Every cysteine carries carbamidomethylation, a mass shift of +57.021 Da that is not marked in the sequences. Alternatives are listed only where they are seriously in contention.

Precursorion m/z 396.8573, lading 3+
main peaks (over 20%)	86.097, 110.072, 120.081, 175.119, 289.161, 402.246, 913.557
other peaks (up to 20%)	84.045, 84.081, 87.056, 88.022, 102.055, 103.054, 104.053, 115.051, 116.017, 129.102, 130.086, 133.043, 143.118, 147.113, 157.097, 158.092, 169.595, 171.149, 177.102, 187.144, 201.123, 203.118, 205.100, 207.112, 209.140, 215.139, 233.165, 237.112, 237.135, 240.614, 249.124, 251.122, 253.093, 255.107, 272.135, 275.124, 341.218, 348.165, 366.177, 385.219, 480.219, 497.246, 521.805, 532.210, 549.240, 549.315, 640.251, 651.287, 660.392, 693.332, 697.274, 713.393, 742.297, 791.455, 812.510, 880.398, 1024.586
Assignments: {"y1": 175.119, "y2": 289.161, "y3": 402.246, "y4": 549.315, "b2": 253.093, "b3": 366.177, "b4": 480.219, "b4 2+": 240.614, "b5": 640.251, "y1-NH3": 158.092, "y2-NH3": 272.135, "y3-NH3": 385.219, "b3-H2O": 348.165, "imm L/I": 86.097, "imm N": 87.056, "imm H": 110.072, "imm F": 120.081, "imm C(cam)": 133.043}
Peptide call: HDINCFINR (very strong)
Modified residues: only the fixed ones
Elemental formula: C50H77N17O15S
Calculated mass: 1187.5506 Da
Mass error: -0.4 ppm
Neutral mass: 1187.550 Da
Order not fixed by the main ion series: H1-D2

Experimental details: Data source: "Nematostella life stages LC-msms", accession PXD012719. This sample is of Nematostella vectensis origin. Digestion enzyme: trypsin. Recorded on Q Exactive. The peak lists were processed by MaxQuant, which moves fragments of known charge to their 1+ m/z.